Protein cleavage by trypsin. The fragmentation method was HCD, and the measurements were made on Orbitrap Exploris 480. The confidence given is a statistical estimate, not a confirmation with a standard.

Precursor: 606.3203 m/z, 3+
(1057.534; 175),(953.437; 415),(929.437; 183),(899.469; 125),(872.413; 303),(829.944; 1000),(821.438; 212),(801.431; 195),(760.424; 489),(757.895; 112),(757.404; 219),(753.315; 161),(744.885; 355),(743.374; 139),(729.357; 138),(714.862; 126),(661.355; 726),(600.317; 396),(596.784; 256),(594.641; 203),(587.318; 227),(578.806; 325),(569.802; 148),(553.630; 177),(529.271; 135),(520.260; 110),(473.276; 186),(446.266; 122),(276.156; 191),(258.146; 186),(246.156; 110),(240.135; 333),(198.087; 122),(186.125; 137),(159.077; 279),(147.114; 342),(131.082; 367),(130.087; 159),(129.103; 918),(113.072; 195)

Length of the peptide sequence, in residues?
17 residues in total.

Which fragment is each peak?
y1 +K: 147.114
y2 +E: 276.156
y4 +GI: 446.266
y6 +SQ: 661.355
y7 +V: 760.424
y9^2 +GK: 473.276
y13^2: 744.885
y14^2 +I: 801.431
y15^2 +G: 829.944
y15^3: 553.630
y16^3 +T: 587.318
b2 +GT: 159.077
b7: 743.374
b8 +E: 872.413
b9 +G: 929.437
b10 +K: 1057.534
b10^2: 529.271
b11^2 +V: 578.806
b14^2 +SQG: 714.862
y1-H2O: 129.103
y1-NH3: 130.087
y2-H2O: 258.146
y15-NH3^2: 821.438
b3-H2O: 198.087
b10-H2O^2: 520.260
b11-H2O^2: 569.802
a2: 131.082
parent-H2O^3: 600.317
internal GK: 186.125

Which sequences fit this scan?
1. GTGIEREEGKVSQGIEK (0.99)